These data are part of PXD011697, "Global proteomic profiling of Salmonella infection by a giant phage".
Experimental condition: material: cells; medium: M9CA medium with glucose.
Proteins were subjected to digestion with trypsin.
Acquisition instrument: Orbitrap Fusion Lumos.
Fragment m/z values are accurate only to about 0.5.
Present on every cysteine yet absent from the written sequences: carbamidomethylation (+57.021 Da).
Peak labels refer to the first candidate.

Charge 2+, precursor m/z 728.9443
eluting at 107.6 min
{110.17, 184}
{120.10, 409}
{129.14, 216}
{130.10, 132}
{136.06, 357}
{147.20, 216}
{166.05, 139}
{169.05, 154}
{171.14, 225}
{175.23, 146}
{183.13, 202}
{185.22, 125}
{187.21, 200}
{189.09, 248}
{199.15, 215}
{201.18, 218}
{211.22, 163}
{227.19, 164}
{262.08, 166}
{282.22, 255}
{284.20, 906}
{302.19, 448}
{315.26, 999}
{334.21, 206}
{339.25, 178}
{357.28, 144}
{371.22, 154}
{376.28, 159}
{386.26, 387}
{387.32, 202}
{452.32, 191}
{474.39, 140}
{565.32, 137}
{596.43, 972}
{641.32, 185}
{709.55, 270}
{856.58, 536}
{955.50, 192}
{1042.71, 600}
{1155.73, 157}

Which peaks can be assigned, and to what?
147.20,y(1)
315.26,y(3)
386.26,y(4)
596.43,y(6)
709.55,y(7)
856.58,y(8)
955.50,y(9)
1042.71,y(10)
1155.73,y(11)
189.09,b(2)
302.19,b(3)
129.14,y(1)-H2O
201.18,y(2)-NH3
171.14,b(2)-H2O
284.20,b(3)-H2O
474.39,a(5)
120.10,immonium F

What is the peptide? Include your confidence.
TSLLSVFLPLAPAK
ID confidence: very high
Competing matches: none in contention

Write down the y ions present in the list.
y1, y3, y4, y6, y7, y8, y9, y10 and y11.